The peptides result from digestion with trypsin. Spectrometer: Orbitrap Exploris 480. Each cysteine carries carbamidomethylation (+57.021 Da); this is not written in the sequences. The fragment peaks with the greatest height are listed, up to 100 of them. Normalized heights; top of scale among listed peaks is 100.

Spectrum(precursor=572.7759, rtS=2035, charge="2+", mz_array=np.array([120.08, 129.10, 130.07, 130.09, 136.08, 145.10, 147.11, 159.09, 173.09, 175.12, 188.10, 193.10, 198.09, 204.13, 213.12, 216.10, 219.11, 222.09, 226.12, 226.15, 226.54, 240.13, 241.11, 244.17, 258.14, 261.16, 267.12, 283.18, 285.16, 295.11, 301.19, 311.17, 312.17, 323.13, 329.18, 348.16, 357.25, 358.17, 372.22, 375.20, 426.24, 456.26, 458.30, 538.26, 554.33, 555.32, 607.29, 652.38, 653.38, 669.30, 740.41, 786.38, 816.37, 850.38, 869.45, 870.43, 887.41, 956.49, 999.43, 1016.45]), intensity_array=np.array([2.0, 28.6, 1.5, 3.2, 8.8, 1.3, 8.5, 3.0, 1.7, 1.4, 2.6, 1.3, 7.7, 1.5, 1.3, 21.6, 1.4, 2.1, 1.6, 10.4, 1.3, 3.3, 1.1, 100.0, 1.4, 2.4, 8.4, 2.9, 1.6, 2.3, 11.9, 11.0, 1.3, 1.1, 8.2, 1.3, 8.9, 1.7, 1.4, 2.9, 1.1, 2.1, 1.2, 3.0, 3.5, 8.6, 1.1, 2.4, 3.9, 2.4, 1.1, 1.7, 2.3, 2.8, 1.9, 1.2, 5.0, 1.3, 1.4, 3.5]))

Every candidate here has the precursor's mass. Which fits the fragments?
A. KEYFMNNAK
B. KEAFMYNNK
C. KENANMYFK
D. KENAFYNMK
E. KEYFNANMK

Best fit: B

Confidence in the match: 99%
Annotated peaks: immonium F (120.08), y1-H2O (129.10), y1-NH3 (130.09), immonium Y (136.08), y1 (147.11), b2-H2O (240.13), b2-NH3 (241.11), b2 (258.14), y2 (261.16), a3 (301.19), b3-H2O (311.17), b3 (329.18), internal-EAF (348.16), y3-NH3 (358.17), y3 (375.20), y4 (538.26), b5 (607.29), y5 (669.30), y6 (816.37), y7 (887.41), y8-NH3 (999.43), y8 (1016.45)